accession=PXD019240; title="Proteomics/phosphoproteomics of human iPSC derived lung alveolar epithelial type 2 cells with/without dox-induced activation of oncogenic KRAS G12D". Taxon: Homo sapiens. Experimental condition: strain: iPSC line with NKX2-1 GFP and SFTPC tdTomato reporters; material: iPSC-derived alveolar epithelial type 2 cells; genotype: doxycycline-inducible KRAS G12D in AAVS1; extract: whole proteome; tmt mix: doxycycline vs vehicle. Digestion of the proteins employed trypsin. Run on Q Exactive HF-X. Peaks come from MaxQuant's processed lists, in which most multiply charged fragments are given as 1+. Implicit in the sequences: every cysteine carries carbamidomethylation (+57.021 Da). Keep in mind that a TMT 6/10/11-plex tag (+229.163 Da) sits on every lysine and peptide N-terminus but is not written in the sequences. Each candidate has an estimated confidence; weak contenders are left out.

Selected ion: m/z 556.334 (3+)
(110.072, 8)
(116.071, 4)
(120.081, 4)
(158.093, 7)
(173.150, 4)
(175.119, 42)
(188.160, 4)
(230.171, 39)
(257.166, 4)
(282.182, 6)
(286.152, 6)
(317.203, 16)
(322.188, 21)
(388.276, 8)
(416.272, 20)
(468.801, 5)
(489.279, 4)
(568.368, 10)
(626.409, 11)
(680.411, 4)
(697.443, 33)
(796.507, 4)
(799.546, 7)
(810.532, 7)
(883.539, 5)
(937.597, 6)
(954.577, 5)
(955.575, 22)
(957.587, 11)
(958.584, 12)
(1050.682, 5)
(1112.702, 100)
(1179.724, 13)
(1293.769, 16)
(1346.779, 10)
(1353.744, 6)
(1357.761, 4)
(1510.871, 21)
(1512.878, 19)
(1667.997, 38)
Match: TKFTIENVTR (confidence 0.90)
Chemical formula: C69[13C]8H129N17[15N]2O21; Bonds covered: 3 of 9; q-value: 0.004; Observed mass: 1665.980 Da; Order taken from the database: T1-T4, I5-E6, N7-T9
Fragment annotation: 175.119 (y1+); 230.171 (intact tag); 158.093 (y1-NH3+); 468.801 (b4++); 120.081 (imm F); 489.279 (y4+)